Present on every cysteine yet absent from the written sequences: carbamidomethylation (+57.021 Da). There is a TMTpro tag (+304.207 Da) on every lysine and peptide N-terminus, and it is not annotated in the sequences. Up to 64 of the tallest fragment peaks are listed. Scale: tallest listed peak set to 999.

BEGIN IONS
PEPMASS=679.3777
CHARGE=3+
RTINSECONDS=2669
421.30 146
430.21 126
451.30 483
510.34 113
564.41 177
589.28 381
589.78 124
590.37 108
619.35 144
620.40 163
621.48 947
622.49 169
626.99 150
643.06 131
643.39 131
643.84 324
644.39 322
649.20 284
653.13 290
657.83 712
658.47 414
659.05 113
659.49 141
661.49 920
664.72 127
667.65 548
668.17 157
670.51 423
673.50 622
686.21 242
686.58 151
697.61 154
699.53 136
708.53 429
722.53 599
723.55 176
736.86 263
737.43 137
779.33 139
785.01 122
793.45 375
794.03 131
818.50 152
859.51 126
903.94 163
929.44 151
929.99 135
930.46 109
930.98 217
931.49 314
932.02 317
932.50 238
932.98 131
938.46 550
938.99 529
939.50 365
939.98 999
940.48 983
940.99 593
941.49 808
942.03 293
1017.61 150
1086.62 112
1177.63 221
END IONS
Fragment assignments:
y(3)	621.48
a(3)	661.49
b(8)++	657.83
precursor-H2O+++	673.50
y(4)	722.53
y(1)	451.30
b(9)++	708.53
b(7)++	589.28
b(11)++	793.45
b(10)++	736.86
b(7)	1177.63
y(2)	564.41
y(4) isotope	723.55
y(3) isotope	622.49
b(4)	818.50
b(6)	1017.61
b(9)-H2O++	699.53
y(5)	859.51
y(6)++	510.34
Candidates:
- REVEQACHTGLK 99%
Modifications: only the fixed ones; Molecular formula: C74[13C]14H148N22[15N]4O26S; Calculated monoisotopic mass: 2035.1130 Da; Matched intensity: 36%; Bond coverage: 7 of 11; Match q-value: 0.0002; Observed mass: 2035.111 Da; Order not shown by the fragments: R1-E4, Q5-A6

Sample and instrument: Sample origin: Streptomyces formicae. Enzyme: trypsin. Mass spectrometer: Orbitrap Eclipse. Fragmentation method: CID. Fragment masses are of low resolution, good to about 0.5 m/z.